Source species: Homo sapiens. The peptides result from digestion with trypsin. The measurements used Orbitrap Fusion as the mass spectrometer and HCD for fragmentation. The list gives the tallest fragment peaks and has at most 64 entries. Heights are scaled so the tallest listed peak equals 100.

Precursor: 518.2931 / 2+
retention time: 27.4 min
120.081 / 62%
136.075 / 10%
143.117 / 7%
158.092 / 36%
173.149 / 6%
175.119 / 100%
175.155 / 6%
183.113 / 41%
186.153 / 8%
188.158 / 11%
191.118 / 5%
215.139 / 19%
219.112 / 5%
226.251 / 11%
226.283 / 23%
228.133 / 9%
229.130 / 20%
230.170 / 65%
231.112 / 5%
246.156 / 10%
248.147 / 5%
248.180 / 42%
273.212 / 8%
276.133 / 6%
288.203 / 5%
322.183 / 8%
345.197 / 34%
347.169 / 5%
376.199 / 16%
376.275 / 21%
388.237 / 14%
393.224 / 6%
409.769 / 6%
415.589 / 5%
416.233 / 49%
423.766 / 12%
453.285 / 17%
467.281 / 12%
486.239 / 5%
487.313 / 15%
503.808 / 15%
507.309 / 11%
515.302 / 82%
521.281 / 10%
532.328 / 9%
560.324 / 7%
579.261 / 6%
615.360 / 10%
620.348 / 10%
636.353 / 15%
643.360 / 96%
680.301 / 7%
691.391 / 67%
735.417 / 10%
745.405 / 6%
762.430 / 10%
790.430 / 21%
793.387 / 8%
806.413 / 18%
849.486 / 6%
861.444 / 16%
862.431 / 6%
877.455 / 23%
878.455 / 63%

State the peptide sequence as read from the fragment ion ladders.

The precursor has m/z 518.2931 and charge 2+, which gives a neutral mass of 1034.572 Da.

From a start of water plus a proton (19.018), the y ions read from the C-terminal end:
y1 175.119: +156.101 = R
y2 246.156: +71.037 = A
y3 393.224: +147.068 = F
y4 521.281: +128.057 = Q
y5 620.348: +99.067 = V
y6 691.391: +71.043 = A
From the final y ion to the full peptide (MH+): 344.19 = D with the terminal +229.16

The b-ion series, read from the N-terminus, with a start of 1.007 (one proton):
b1 345.197: +344.190 = D with the terminal +229.16
b2 416.233: +71.036 = A
b3 515.302: +99.069 = V
b4 643.360: +128.058 = Q
b5 790.430: +147.070 = F
Going from the last b ion to the whole peptide (MH+ minus water): 227.14 = tentatively A + R, or L/I + N, or Q + V, order unknown

Answer: the peptide is [TMT6plex]-DAVQFAR, with calculated mass 1034.571 Da.

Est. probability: 0.99
Fragment matches: 120.08 is imm. F, 158.09 is y1-NH3, 175.12 is y1, 191.12 is FA-CO internal, 219.11 is FA internal, 228.13 is VQ internal, 229.13 is y2-NH3, 230.17 is tag ion, 246.16 is y2, 276.13 is QF internal, 345.20 is b1, 347.17 is QFA internal, 376.20 is y3-NH3, 388.24 is a2, 393.22 is y3, 416.23 is b2, 515.30 is b3, 521.28 is y4, 620.35 is y5, 643.36 is b4, 691.39 is y6, 762.43 is a5, 790.43 is b5